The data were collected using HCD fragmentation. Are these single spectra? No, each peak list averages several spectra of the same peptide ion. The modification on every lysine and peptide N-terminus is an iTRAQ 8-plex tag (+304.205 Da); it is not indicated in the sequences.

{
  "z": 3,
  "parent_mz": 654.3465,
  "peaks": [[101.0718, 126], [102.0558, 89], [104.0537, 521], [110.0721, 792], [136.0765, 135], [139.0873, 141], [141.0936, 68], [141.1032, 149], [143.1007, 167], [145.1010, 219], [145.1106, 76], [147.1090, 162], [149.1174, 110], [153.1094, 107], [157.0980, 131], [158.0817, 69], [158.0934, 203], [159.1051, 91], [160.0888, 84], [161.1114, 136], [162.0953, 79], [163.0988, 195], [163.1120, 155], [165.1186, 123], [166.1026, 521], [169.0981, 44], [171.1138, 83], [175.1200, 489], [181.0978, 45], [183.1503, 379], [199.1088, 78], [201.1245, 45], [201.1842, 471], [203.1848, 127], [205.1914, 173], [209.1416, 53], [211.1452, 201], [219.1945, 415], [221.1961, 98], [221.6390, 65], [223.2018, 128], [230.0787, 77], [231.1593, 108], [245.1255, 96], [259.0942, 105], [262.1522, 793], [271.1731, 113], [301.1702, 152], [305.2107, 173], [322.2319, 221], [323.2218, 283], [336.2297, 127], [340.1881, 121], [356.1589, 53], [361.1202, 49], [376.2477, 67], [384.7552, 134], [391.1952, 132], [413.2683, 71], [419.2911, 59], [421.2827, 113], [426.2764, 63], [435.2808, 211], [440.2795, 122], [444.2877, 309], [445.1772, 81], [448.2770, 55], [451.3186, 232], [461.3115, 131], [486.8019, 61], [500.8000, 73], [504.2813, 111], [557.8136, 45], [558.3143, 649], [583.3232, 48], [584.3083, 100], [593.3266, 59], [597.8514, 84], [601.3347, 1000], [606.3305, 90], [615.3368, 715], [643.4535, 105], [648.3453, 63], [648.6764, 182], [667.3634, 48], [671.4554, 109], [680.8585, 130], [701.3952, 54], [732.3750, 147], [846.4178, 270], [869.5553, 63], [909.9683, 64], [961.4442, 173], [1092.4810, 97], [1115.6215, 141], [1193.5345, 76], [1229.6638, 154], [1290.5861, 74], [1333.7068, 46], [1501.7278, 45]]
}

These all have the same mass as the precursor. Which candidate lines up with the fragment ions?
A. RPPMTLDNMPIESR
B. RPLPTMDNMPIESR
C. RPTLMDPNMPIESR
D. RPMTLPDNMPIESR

B, i.e. RPLPTMDNMPIESR. A count of matched b and y ions gives 17 for A, 25 for B, 15 for C and 17 for D.

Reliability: 99%
Interpreted peaks:
immonium E	102.0558
immonium M	104.0537
y1-NH3	158.0934
internal PT-CO	171.1138
y1	175.1200
internal PT-H2O	181.0978
internal PL-CO	183.1503
internal PT	199.1088
internal PL	211.1452
internal DN	230.0787
b1++	231.1593
y2-NH3	245.1255
y2	262.1522
b2-NH3++	271.1731
y5++	301.1702
cleaved tag	305.2107
b3++	336.2297
internal PIE	340.1881
internal MDN	361.1202
b4-NH3++	376.2477
b4++	384.7552
y3	391.1952
b5-H2O++	426.2764
b5++	435.2808
internal PTMD	445.1772
b1	461.3115
b6++	500.8000
y4	504.2813
b7++	558.3143
y5-H2O	583.3232
y5-NH3	584.3083
y5	601.3347
b8-H2O++	606.3305
b8++	615.3368
a3	643.4535
p-H2O+++	648.3453
p-NH3+++	648.6764
b3	671.4554
b9++	680.8585
y6	732.3750
y7	846.4178
b5	869.5553
y8	961.4442
y9	1092.4810
b7	1115.6215
y10	1193.5345
b8	1229.6638
y11	1290.5861